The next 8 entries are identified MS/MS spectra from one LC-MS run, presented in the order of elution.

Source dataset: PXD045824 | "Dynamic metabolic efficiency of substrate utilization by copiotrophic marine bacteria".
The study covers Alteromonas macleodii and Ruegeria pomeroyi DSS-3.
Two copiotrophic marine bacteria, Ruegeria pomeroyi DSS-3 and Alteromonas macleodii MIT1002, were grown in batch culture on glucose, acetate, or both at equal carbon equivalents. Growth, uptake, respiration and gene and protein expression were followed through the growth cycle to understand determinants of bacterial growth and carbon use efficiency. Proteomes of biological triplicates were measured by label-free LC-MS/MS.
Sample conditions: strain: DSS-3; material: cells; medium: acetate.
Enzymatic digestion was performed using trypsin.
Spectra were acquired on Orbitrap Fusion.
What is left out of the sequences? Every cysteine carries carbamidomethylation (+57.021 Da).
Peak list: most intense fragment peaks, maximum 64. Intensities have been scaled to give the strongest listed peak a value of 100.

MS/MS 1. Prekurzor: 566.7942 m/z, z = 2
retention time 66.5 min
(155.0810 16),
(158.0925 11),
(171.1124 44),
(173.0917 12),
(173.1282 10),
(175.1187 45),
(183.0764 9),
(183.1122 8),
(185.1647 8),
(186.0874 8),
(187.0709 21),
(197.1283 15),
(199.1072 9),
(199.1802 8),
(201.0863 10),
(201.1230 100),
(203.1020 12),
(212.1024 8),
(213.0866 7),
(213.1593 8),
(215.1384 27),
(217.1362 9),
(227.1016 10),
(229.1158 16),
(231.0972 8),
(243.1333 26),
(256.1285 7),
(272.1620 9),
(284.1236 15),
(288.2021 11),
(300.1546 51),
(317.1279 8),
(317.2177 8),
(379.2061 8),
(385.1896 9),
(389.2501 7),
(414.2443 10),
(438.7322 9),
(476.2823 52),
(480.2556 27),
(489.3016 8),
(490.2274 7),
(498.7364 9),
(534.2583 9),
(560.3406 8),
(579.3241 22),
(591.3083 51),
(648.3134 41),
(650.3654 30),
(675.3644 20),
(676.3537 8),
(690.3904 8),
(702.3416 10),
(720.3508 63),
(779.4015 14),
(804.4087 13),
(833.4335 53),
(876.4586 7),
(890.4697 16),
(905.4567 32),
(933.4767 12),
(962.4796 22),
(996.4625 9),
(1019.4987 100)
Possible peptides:
- IGELEDSTLR, probability 99%
Interpreted peaks: 158.09: y1-NH3+; 171.11: b2+; 175.12: y1+; 187.07: internal GE; 197.13: internal TL-H2O; 215.14: internal TL; 243.13: internal EL; 272.16: a3+; 288.20: y2+; 300.15: b3+; 389.25: y3+; 476.28: y4+; 591.31: y5+; 702.34: y6-H2O+; 720.35: y6+; 833.43: y7+; 962.48: y8+; 1019.50: y9+

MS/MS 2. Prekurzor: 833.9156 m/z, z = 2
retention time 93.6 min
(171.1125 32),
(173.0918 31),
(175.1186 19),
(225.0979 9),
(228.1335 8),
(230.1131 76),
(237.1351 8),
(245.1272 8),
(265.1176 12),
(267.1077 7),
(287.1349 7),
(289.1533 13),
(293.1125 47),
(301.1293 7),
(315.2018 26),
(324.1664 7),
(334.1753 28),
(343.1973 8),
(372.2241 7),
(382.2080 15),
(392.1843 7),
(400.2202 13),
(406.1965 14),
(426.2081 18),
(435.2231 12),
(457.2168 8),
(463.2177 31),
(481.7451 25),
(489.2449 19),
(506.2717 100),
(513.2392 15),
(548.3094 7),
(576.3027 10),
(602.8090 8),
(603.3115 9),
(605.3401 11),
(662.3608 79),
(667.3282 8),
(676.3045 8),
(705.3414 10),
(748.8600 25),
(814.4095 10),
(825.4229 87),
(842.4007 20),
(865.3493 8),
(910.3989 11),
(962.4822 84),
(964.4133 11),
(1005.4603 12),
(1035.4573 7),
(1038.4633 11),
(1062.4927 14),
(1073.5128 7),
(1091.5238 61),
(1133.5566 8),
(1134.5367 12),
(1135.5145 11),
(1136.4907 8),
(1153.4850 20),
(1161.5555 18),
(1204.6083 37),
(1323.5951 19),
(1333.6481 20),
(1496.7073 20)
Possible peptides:
- AVYELEHYGVPFSR, probability 99%
Interpreted peaks: 171.11: b2+; 175.12: y1+; 245.13: y2-NH3+; 265.12: internal YE-CO; 267.11: internal EH; 293.11: internal YE; 301.13: internal HY; 334.18: b3+; 406.20: internal YEL; 435.22: a4+; 457.22: internal HYGV; 463.22: b4+; 481.75: y8++; 489.24: y4-NH3+; 506.27: y4+; 548.31: a5+; 576.30: b5+; 602.81: y10++; 603.31: y10++ M+1; 605.34: y5+; 662.36: y6+; 667.33: y11++; 705.34: b6+; 748.86: y12++; 814.41: a7+; 825.42: y7+; 842.40: b7+; 962.48: y8+; 1005.46: b8+; 1062.49: b9+; 1073.51: y9-H2O+; 1091.52: y9+; 1133.56: a10+; 1161.56: b10+; 1204.61: y10+; 1333.65: y11+; 1496.71: y12+

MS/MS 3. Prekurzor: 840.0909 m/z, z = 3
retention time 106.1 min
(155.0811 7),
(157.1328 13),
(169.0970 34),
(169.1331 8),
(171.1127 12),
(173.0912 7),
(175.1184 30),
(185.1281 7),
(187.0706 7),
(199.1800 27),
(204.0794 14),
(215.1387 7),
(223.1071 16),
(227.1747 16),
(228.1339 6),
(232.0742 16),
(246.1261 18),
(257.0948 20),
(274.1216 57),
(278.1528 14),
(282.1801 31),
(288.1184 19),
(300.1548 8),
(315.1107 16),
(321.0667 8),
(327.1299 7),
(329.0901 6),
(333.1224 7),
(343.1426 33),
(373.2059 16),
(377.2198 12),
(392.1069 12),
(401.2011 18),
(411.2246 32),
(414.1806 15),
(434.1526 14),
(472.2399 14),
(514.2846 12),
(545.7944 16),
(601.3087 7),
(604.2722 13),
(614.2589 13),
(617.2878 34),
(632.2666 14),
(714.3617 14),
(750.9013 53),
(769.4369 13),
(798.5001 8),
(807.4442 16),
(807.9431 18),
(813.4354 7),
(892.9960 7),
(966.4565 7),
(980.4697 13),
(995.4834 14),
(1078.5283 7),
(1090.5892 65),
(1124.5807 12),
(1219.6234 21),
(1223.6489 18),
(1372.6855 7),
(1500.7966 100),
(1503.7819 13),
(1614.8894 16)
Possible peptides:
- LCCATEGIIPALEPSHALAHVMK, probability 90%
Interpreted peaks: 246.13: a2+; 274.12: b2+; 278.15: y2+; 282.18: internal IPA; 288.12: internal TEG; 300.15: internal EGI; 315.11: internal CAT-H2O; 333.12: internal CAT; 377.22: y3+; 392.11: internal CCA; 401.20: internal TEGI; 411.22: internal PALE; 434.15: b3+; 514.28: y4+; 545.79: y10++; 601.31: y11-H2O++; 750.90: y14++; 769.44: y7+; 807.44: y15++; 807.94: y15++ M+1; 1090.59: y10+; 1219.62: y11+; 1500.80: y14+

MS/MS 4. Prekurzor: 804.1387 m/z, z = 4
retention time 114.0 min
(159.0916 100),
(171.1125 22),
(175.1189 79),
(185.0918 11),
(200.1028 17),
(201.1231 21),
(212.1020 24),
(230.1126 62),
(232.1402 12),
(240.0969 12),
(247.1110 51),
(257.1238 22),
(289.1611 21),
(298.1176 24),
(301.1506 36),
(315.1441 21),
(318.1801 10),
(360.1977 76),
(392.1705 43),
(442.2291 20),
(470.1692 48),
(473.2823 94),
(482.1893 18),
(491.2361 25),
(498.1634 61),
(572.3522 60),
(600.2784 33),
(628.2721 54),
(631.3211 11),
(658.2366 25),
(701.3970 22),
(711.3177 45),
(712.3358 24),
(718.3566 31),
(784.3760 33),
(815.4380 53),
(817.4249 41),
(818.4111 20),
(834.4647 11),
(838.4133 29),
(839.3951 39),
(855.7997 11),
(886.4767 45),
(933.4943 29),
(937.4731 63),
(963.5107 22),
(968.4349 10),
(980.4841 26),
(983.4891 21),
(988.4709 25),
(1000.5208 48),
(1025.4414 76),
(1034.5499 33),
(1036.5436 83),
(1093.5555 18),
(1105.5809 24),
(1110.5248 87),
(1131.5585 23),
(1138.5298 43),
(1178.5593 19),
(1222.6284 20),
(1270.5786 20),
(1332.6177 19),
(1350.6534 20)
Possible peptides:
- LDDHFPLVVWQTGSGTQSNMNANEVIANR, probability 99%
Interpreted peaks: 159.09: W immonium; 175.12: y1+; 201.12: a2+; 289.16: y2+; 315.14: internal WQ; 360.20: y3+; 473.28: y4+; 572.35: y5+; 600.28: a5+; 628.27: b5+; 701.40: y6+; 718.36: y26++++; 815.44: y7+; 838.41: b7+; 886.48: y8+; 937.47: b8+; 983.49: y9-NH3+; 1000.52: y9+; 1036.54: b9+; 1131.56: y10+; 1222.63: b10+; 1332.62: y12+
Probably co-isolated: TQAPSIDAVQQMLGEQGYVCGR, 3+, precursor 803.38. Ions: 230.11: b2+; 232.14: y2+; 301.15: b3+; 392.17: y3+; 491.24: y4+; 1025.44: y9+; 1138.53: y10+

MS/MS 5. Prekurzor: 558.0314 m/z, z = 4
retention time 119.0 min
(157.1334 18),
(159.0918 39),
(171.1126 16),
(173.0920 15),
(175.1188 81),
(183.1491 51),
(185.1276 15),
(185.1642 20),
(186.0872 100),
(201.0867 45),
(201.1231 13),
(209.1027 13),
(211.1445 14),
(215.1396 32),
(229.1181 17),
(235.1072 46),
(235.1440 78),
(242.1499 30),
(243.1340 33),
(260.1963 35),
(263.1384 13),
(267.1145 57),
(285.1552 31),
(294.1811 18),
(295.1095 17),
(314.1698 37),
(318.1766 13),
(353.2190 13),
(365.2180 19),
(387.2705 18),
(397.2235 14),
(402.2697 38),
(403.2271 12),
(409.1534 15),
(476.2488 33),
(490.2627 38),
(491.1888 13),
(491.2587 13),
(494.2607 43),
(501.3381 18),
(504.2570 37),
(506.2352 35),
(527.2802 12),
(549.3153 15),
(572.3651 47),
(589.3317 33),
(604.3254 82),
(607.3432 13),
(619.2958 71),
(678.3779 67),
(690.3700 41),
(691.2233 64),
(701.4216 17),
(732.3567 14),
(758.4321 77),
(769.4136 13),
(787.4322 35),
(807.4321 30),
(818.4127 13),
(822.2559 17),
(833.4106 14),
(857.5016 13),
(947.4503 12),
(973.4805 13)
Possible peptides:
- MYNFEFERPGSVAEAVAALK, probability 90%
Interpreted peaks: 260.20: y2+; 267.11: a2+; 295.11: b2+; 402.27: y4+; 409.15: b3+; 501.34: y5+; 701.42: y7+
Probably co-isolated: HAAPELAQVWNAVLR, 3+, precursor 558.97. Ions: 175.12: y1+; 209.10: b2+; 387.27: y3+; 506.24: b5+; 758.43: y6+; 818.41: b8+; 857.50: y7+

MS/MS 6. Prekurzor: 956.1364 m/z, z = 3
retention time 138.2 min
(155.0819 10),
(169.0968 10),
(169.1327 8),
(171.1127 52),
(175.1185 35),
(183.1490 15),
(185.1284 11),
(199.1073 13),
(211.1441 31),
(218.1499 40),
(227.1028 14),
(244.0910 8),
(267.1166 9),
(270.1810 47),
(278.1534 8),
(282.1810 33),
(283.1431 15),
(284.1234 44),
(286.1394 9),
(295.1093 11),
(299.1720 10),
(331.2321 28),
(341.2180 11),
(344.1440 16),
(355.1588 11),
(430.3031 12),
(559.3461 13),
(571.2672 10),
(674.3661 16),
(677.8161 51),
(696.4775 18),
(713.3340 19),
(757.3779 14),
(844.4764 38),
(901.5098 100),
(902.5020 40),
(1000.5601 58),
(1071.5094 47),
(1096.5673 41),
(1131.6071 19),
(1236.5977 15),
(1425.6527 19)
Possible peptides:
- AVVAGEYDH(+15.99)LPEGAFYMVGGIDEVIAK, probability 98%
Interpreted peaks: 171.11: b2+; 183.15: internal LP-CO; 185.13: internal IA; 199.11: internal PE-CO; 211.14: internal LP; 218.15: y2+; 227.10: internal PE; 267.12: internal YM-CO; 270.18: b3+; 284.12: internal PEG; 286.14: internal GID; 295.11: internal YM; 331.23: y3+; 341.22: b4+; 344.14: internal DEV; 355.16: internal PEGA; 430.30: y4+; 559.35: y5+; 674.37: y6+; 677.82: b13++; 713.33: b14++; 844.48: y8+; 1000.56: y10+; 1071.51: b10+; 1131.61: y11+; 1425.65: b14+

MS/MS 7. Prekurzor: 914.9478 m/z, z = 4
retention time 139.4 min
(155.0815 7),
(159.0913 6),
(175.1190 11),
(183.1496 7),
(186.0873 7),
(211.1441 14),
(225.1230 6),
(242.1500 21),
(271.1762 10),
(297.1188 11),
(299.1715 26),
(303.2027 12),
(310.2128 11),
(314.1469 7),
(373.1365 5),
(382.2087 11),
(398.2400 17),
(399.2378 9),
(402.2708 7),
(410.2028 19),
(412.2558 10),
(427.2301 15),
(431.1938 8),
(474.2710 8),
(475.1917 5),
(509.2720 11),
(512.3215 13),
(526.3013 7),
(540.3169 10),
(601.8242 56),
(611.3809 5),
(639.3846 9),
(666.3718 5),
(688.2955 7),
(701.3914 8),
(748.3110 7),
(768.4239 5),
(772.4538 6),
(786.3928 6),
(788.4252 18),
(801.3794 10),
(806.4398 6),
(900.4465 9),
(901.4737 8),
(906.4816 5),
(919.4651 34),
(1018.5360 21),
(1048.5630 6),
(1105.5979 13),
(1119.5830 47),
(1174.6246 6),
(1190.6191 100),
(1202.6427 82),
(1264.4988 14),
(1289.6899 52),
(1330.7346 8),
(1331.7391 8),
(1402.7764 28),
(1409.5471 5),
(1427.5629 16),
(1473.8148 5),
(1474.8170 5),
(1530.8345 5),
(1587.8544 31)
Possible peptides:
- VDGEAFEGGSAEDYPLVLGSNSFIPGFEEQLVGVK, probability 90%
Interpreted peaks: 303.20: y3+; 310.21: internal PLV; 373.14: internal DGEA; 398.24: internal QLVG; 402.27: y4+; 431.19: internal PGFE; 601.82: y11++; 688.30: internal PGFEEQ; 748.31: b7+; 772.45: y7+; 1048.56: y9+; 1105.60: y10+; 1202.64: y11+; 1264.50: b13+; 1409.55: b14-H2O+; 1427.56: b14+
Probably co-isolated: LQGGALVATVMSNLGLER, 2+, precursor 915.00. Ions: 175.12: y1+; 242.15: b2+; 299.17: b3+; 427.23: b5+; 540.32: b6+; 639.38: b7+; 701.39: y6+; 788.43: y7+; 919.47: y8+; 1018.54: y9+; 1119.58: y10+; 1190.62: y11+; 1289.69: y12+; 1402.78: y13+; 1473.81: y14+; 1530.83: y15+; 1587.85: y16+

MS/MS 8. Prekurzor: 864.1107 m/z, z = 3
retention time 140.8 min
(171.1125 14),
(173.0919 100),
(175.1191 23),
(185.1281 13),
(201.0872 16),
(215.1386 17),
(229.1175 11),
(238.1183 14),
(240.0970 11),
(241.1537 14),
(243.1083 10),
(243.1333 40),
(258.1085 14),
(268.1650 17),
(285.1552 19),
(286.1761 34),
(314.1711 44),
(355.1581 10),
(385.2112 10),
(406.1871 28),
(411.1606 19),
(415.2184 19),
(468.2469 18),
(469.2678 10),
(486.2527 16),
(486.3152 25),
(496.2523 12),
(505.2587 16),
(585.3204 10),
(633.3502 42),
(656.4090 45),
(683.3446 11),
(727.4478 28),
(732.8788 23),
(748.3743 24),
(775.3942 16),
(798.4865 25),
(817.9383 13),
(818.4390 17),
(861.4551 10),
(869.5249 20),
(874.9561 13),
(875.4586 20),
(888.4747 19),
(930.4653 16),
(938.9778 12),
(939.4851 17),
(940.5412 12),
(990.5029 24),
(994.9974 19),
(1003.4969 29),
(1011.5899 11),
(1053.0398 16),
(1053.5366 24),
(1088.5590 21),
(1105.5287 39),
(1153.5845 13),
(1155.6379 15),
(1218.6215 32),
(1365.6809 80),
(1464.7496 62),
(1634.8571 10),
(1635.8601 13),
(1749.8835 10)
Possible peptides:
- TALEAVEQNGIVFLDEIDKVCAR, probability 99%
Interpreted peaks: 171.11: internal AV; 173.09: b2+; 175.12: y1+; 185.13: internal AL; 201.09: internal EA; 215.14: internal LE-CO; 229.12: internal VE; 240.10: internal EQ-H2O; 243.11: internal QN; 243.13: internal LE; 258.11: internal EQ; 268.17: b3-H2O+; 285.16: internal NGI; 286.18: b3+; 314.17: internal ALE; 406.19: y3+; 415.22: b4+; 468.25: b5-H2O+; 486.25: b5+; 505.26: y4+; 585.32: b6+; 633.35: y5+; 683.34: y11++; 732.88: y12++; 748.37: y6+; 817.94: y14++; 818.44: y14++ M+1; 861.46: y7+; 874.96: y15++; 875.46: y15++ M+1; 930.47: y16-NH3++; 938.98: y16++; 939.49: y16++ M+1; 990.50: y8+; 995.00: y17-NH3++; 1003.50: y17++; 1053.04: y18++; 1053.54: y18++ M+1; 1088.56: y19++; 1105.53: y9+; 1218.62: y10+; 1365.68: y11+; 1464.75: y12+; 1634.86: y14+; 1635.86: y14+ M+1
Probably co-isolated: AAGIGYEIIPGIPSAVAAAAAAGIPLTR, 3+, precursor 864.49. Ions: 656.41: y6+; 727.45: y7+; 775.39: b8+; 798.49: y8+; 869.52: y9+; 1011.59: y11+; 1155.64: b12+